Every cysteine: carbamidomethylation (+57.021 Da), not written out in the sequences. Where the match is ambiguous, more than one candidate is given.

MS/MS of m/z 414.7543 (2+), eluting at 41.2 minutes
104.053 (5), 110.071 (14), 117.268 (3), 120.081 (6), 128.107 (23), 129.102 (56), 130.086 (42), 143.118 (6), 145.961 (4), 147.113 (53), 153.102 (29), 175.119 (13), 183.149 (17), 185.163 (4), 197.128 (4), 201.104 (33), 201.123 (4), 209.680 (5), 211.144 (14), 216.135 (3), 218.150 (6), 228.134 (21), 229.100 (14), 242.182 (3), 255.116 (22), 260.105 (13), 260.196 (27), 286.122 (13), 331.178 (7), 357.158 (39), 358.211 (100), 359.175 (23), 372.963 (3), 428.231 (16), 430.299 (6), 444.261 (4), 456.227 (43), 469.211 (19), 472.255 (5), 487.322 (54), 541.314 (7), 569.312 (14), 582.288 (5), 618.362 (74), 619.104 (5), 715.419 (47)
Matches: {"LPMGAVIK": "very high"}
Modifications: none; Molecular formula: C38H69N9O9S; Precursor mass error: +0.2 ppm; Share of listed intensity explained: 77%; Cleavages seen: 6 of 7; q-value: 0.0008; From protein: Amine oxidase [flavin-containing] A (MAOA, P21397); Order not shown by the fragments: A5-V6
Annotation:
104.053,Imm-M
129.102,y1-H2O
130.086,y1-NH3
147.113,y1
183.149,a2
201.104,int. PM-CO
211.144,b2
228.134,int. GAV
229.100,int. PM
260.105,int. MGA
260.196,y2
286.122,int. PMG
357.158,int. PMGA
358.211,y7^2+
359.175,int. MGAV
430.299,y4
456.227,int. PMGAV
487.322,y5
541.314,a6
569.312,b6
618.362,y6
715.419,y7

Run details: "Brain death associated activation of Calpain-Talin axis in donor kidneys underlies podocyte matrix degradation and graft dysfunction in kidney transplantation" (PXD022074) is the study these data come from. The specimen is from Homo sapiens. The sample: run type: fraction series; material: kidney cortex biopsy, pooled; fraction: gel slice 12. Digestion: trypsin. What were the spectra measured on? Q Exactive HF.